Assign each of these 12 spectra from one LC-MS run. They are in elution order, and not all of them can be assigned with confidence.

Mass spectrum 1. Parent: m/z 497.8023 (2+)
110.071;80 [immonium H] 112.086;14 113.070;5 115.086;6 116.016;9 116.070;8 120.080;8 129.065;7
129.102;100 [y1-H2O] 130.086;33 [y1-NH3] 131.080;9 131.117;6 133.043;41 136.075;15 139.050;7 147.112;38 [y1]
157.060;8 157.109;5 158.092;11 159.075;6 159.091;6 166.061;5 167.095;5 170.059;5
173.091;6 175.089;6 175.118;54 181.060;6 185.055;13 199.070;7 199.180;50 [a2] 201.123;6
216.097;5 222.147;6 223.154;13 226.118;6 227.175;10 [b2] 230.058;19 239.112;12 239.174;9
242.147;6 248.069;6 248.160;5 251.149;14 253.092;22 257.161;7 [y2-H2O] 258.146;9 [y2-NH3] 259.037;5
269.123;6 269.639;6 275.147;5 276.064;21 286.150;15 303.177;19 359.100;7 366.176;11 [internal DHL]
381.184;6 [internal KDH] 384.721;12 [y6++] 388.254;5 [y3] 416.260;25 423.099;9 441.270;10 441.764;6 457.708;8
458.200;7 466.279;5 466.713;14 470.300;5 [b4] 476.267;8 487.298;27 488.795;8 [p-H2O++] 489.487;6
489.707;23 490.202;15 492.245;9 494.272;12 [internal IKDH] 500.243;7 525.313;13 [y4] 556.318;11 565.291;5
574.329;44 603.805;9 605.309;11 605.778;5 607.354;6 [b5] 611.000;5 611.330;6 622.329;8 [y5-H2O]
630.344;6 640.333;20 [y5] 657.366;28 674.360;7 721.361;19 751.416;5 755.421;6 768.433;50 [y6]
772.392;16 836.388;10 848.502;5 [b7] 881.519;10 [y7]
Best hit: IIKDHLQK
Probability: 99%
Matched intensity: 37%
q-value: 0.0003
Species: Homo sapiens

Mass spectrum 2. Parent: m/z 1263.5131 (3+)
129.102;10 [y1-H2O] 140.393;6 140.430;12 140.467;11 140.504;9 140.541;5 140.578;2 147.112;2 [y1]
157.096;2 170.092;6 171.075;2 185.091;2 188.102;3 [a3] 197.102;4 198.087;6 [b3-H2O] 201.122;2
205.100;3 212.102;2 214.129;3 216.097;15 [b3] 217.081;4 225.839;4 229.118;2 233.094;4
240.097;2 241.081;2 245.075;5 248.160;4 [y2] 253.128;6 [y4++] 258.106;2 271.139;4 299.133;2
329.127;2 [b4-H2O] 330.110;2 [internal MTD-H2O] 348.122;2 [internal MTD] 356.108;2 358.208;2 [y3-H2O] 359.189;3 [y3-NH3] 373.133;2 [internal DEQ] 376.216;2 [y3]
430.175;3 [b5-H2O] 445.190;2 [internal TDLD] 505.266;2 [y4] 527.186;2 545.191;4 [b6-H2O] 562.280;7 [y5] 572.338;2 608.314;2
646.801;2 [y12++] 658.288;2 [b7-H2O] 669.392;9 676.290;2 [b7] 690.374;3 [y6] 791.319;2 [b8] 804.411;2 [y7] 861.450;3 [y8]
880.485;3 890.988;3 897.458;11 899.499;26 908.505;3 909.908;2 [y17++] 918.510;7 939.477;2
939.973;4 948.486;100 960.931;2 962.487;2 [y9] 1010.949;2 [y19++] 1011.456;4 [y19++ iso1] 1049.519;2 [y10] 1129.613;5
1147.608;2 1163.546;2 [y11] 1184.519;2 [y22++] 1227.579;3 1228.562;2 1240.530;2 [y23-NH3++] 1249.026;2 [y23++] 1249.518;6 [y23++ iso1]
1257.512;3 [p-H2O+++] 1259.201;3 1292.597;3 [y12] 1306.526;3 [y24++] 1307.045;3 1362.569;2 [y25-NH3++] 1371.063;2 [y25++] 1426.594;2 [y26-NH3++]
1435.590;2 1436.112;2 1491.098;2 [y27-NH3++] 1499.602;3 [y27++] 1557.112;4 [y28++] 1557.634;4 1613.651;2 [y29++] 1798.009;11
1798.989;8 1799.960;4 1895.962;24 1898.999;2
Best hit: GGTMTDLDEQEDESMETTGKD(-18.01)EDENSTGNKGEQTK
Probability: 30%
Competing matches: GGTMTDLDEQEDESMETTGKDED(-18.01)ENSTGNKGEQTK - 30%; GGTMTDLDEQEDESMETTGKDE(-18.01)DENSTGNKGEQTK - 10%; GGTMTDLDEQEDESMET(-18.01)TGKDEDENSTGNKGEQTK - 5%
Localization is not certain.

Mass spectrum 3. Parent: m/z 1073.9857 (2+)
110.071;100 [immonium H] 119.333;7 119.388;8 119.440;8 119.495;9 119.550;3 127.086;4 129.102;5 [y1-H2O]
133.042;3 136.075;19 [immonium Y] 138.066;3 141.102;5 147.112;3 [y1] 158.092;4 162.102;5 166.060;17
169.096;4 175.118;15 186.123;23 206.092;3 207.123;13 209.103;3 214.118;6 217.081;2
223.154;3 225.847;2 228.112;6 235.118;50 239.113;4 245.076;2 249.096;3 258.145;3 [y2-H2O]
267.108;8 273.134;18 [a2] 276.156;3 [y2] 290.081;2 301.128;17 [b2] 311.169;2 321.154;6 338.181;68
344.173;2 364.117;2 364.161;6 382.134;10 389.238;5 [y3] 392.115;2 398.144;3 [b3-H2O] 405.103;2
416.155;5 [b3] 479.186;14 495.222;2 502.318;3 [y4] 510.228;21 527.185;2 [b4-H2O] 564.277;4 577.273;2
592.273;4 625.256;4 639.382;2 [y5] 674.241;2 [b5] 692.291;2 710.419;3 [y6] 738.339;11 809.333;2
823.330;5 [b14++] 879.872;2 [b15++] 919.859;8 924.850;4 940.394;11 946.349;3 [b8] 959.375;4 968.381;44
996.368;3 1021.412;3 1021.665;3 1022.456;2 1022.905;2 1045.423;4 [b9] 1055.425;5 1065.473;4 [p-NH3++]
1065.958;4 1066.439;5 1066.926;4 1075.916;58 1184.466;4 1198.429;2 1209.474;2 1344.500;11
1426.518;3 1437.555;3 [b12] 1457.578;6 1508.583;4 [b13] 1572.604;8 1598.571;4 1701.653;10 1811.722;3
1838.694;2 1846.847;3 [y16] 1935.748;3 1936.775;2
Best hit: HYN(+0.98)EEGSQVYNDAHILEK
Probability: 95%
Matched intensity: 27%
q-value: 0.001
Species: Homo sapiens

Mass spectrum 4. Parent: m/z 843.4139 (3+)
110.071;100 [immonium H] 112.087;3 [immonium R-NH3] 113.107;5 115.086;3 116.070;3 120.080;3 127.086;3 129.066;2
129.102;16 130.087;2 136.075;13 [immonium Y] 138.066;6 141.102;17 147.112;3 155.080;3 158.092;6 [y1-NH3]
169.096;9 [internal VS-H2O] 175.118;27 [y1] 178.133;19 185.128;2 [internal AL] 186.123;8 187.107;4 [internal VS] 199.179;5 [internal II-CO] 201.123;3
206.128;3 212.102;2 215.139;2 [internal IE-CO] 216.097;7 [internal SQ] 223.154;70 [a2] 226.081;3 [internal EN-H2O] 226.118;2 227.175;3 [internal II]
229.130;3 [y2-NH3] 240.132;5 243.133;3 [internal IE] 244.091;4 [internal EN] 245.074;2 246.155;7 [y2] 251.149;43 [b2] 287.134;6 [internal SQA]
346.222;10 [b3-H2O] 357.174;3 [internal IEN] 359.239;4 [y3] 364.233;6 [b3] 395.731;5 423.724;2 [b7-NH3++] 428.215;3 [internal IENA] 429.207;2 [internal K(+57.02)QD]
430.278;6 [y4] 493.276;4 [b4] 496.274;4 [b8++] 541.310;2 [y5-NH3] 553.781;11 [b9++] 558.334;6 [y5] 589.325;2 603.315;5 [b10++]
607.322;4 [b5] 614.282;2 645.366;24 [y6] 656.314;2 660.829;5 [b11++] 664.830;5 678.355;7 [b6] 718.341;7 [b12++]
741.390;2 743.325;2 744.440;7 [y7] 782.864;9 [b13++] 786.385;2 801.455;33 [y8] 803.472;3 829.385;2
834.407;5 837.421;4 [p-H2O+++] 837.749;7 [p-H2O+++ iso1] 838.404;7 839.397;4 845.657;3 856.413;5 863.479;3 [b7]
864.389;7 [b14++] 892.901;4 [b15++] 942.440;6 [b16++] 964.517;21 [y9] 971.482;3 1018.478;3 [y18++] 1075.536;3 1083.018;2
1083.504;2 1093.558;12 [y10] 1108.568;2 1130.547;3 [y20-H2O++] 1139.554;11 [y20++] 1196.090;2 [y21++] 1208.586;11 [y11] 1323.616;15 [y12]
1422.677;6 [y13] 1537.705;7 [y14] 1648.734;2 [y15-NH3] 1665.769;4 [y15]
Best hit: HIIENAK(+57.02)QDVDDEYGVSQALAR
Probability: 90%
Matched intensity: 78%
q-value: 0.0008
Species: Homo sapiens

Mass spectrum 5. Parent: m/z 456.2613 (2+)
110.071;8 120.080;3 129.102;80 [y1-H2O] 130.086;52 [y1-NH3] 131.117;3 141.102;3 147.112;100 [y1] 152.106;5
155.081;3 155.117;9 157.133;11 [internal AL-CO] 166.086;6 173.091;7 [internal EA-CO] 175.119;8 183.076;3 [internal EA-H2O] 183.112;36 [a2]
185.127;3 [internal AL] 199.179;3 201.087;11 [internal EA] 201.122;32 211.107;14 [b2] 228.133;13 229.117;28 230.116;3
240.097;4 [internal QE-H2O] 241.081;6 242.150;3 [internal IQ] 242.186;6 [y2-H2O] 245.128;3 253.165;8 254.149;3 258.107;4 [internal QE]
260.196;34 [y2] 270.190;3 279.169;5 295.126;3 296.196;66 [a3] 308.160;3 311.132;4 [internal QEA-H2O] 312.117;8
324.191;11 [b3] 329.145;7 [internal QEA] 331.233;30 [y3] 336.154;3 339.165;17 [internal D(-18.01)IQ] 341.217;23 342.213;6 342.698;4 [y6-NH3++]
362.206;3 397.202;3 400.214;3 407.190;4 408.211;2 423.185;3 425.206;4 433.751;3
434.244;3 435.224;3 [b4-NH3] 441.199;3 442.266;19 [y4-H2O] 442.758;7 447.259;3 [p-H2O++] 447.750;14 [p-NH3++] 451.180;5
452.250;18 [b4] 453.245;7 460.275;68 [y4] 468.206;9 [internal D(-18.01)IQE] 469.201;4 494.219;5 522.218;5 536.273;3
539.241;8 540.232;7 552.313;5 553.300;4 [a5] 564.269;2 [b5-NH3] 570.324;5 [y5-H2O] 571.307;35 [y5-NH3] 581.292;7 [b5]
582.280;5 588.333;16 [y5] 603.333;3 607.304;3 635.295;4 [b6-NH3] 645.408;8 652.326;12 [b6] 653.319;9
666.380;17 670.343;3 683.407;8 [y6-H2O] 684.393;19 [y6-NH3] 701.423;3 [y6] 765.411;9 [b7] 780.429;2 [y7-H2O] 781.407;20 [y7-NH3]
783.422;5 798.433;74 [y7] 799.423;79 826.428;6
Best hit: LD(-18.01)IQEALK
Probability: 85%
Matched intensity: 67%
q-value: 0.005
Species: Homo sapiens

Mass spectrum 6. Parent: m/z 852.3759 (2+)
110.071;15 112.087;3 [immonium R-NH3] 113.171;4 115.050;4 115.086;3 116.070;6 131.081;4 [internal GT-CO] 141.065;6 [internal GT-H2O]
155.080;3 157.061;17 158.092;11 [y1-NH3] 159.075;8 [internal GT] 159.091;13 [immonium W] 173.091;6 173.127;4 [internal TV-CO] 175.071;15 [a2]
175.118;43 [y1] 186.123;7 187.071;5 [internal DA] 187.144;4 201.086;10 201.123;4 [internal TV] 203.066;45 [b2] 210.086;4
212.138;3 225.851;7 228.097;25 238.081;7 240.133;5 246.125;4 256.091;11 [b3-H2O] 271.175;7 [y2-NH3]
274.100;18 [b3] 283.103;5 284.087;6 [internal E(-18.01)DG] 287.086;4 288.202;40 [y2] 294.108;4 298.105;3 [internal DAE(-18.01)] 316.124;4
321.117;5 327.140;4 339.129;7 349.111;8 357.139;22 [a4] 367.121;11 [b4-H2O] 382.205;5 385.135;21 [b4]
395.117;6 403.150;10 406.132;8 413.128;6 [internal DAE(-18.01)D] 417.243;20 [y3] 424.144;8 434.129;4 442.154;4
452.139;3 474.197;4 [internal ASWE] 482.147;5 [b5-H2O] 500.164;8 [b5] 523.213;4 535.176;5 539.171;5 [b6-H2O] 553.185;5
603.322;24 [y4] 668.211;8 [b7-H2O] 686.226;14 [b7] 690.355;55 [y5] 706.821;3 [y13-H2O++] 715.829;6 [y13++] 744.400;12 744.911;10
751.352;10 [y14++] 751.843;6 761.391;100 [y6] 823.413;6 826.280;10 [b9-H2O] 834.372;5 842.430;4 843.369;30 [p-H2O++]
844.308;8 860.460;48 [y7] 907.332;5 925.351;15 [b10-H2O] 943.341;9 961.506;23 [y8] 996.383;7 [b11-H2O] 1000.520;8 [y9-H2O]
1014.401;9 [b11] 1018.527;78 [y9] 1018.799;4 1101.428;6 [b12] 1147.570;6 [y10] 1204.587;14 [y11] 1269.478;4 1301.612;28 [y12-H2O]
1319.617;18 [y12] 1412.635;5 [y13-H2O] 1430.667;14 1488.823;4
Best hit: SDAE(-18.01)DGEGTVASWELR
Probability: 70%
Competing matches: SDAED(-18.01)GEGTVASWELR - 20%
Localization is not certain.
Species: Homo sapiens

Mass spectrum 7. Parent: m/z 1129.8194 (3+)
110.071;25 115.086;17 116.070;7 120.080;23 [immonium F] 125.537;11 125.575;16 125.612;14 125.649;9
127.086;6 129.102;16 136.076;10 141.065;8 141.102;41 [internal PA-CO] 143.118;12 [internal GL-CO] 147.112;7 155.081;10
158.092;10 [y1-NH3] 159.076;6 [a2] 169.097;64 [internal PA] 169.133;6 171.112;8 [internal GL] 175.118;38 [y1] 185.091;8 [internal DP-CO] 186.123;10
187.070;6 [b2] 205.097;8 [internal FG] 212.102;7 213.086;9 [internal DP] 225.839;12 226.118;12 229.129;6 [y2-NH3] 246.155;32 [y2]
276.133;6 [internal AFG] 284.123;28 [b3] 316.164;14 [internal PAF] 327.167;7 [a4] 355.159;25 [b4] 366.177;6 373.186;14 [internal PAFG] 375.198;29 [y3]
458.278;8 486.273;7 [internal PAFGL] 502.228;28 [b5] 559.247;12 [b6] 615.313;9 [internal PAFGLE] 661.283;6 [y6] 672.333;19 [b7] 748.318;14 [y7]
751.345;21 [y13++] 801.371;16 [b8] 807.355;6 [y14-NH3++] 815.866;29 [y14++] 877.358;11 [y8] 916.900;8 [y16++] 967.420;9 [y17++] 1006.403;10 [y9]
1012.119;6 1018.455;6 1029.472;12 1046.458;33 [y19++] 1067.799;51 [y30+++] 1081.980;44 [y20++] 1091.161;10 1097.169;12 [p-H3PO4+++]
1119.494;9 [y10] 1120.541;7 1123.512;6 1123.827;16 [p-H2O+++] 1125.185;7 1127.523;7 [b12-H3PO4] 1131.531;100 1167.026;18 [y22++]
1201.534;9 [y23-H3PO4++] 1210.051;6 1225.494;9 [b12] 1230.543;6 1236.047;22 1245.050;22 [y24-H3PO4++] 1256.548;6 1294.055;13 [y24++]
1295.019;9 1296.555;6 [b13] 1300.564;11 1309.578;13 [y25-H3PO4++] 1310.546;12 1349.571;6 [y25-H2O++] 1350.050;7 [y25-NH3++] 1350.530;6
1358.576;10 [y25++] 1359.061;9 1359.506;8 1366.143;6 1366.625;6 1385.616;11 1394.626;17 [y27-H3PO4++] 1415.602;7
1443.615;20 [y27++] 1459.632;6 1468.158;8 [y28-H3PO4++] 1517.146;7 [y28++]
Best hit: ADPAFGLESS(+79.97)GIAGTTSDEPERIEESGNDEAR
Probability: 90%
Competing matches: ADPAFGLES(+79.97)SGIAGTTSDEPERIEESGNDEAR - 5%
Localization is not certain.
Matched intensity: 65%
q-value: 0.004
Species: Homo sapiens

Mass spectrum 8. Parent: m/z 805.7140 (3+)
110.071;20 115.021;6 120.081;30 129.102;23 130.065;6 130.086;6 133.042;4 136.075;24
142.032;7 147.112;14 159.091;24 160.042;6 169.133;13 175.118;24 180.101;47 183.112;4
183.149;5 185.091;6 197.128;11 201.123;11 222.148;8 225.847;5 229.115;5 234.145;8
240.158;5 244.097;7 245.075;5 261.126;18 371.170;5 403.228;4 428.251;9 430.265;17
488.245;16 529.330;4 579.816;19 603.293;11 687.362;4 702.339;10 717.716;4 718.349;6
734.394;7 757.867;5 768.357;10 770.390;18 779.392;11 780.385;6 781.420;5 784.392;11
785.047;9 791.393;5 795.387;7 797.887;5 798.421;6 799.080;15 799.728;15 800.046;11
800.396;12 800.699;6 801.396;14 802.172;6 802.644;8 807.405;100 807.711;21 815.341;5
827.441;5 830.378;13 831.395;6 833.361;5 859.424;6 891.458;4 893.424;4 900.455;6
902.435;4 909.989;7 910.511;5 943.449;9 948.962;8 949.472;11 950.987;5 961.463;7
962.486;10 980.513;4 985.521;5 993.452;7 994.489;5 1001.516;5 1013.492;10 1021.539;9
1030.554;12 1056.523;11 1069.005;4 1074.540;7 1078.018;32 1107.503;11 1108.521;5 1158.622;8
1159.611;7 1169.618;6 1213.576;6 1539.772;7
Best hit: unknown

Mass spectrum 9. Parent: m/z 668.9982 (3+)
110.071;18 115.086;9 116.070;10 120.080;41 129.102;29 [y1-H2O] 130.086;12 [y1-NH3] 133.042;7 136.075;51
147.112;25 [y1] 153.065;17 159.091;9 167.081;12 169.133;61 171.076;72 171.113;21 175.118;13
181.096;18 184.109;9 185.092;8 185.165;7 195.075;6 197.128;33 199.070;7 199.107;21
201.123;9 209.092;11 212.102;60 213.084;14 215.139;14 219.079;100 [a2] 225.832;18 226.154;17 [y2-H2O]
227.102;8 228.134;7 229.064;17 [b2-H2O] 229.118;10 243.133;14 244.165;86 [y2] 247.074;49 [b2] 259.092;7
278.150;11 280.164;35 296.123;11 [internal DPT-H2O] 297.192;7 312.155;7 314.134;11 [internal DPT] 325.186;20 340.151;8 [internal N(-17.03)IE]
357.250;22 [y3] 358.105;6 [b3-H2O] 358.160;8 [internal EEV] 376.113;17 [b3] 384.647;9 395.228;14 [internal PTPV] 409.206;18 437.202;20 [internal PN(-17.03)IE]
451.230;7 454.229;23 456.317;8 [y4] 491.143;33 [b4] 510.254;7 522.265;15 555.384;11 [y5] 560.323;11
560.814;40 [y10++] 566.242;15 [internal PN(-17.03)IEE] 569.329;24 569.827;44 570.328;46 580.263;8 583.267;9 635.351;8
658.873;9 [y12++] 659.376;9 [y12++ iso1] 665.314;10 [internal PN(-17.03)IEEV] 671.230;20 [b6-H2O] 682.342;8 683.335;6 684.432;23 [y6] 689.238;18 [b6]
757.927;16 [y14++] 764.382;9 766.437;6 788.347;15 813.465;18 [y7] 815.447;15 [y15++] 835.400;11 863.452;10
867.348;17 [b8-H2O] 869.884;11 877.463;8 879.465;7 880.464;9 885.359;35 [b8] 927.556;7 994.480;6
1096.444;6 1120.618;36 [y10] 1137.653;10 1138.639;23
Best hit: DMEDPTPVPN(-17.03)IEEVVLPK
Probability: 70%

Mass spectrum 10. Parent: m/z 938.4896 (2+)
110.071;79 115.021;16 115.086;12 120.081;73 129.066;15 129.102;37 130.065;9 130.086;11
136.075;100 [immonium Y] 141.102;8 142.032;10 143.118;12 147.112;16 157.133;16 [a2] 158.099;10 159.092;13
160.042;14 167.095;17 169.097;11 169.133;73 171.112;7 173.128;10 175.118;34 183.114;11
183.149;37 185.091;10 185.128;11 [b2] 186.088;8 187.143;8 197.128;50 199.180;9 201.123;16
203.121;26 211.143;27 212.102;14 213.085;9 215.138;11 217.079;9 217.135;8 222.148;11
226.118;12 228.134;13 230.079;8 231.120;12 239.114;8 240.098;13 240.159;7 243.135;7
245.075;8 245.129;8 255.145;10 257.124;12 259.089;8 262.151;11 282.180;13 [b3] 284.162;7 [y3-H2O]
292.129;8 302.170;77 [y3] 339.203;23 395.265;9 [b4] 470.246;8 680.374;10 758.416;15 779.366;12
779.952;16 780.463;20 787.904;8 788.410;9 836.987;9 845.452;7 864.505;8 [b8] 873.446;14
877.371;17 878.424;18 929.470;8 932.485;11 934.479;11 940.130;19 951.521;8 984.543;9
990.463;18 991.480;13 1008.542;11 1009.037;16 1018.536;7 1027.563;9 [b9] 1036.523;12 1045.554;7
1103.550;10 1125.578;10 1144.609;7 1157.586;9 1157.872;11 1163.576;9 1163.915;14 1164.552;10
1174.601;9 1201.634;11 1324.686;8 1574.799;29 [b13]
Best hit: AIPLPIQMYYQQQPVS
Probability: 45%

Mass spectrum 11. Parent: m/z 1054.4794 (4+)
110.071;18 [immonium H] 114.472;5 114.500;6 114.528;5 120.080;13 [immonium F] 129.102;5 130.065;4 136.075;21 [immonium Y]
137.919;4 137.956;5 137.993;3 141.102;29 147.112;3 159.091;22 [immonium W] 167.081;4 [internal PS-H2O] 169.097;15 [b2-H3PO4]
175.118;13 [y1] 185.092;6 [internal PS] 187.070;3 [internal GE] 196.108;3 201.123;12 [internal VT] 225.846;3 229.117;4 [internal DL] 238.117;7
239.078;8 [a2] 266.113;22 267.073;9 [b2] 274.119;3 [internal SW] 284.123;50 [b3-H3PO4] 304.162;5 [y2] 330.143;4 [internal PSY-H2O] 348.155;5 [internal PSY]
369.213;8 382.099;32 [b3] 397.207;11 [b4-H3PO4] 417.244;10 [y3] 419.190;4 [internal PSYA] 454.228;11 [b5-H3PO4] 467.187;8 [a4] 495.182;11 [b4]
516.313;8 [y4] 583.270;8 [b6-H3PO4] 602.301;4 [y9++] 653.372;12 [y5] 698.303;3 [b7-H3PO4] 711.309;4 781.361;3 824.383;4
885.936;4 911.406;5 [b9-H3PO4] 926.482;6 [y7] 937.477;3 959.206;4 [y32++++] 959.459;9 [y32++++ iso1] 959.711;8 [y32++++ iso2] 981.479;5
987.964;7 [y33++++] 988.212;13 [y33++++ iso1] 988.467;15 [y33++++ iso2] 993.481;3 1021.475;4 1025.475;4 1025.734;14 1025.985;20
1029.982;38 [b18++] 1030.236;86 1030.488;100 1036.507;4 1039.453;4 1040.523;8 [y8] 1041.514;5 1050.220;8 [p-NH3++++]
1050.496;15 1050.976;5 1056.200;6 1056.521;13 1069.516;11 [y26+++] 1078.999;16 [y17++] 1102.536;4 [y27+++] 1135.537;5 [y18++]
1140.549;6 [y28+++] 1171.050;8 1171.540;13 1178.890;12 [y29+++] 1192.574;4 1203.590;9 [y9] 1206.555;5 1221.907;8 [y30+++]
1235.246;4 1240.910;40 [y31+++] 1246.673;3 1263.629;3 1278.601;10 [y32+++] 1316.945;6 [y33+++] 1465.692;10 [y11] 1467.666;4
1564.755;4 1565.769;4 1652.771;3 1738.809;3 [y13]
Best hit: S(+79.97)VDLGEDNVTEQTNHIIIPSYASWFDYNC(+57.02)IHVIER
Probability: 98%
Matched intensity: 56%
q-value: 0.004
Species: Homo sapiens

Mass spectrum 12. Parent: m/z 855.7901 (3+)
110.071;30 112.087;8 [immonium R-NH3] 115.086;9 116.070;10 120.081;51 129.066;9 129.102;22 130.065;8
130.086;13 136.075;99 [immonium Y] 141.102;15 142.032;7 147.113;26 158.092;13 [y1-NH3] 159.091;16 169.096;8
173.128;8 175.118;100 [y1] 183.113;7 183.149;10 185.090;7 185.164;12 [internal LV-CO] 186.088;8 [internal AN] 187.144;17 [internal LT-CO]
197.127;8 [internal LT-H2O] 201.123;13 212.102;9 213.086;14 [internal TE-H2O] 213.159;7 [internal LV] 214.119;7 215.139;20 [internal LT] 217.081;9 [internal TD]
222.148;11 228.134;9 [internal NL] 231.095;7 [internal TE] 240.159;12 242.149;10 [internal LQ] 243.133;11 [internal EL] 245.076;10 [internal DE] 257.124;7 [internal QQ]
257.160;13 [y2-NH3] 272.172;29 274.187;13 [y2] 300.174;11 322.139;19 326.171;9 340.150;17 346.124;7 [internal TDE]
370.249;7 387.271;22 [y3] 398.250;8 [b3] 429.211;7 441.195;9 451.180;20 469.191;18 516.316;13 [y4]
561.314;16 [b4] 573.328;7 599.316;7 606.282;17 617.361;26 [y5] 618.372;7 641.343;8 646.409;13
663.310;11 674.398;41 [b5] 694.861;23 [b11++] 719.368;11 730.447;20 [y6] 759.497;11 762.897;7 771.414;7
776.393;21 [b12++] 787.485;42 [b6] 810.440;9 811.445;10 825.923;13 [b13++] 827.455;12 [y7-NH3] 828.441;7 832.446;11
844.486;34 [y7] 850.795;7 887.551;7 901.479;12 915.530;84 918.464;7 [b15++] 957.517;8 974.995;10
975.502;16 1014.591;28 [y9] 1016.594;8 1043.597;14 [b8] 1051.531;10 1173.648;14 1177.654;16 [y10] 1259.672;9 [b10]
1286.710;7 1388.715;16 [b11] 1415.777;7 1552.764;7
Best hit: (+57.02)-RLAYLLQQTDEYVANLTELVR
Probability: 60%

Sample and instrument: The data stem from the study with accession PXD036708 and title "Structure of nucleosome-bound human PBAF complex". Source organism: Homo sapiens. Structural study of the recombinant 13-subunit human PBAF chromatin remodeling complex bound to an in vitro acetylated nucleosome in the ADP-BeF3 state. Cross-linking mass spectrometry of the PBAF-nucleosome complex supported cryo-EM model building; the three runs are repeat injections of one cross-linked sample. Proteolysis: trypsin. MS instrument: Q Exactive | fragmentation: HCD.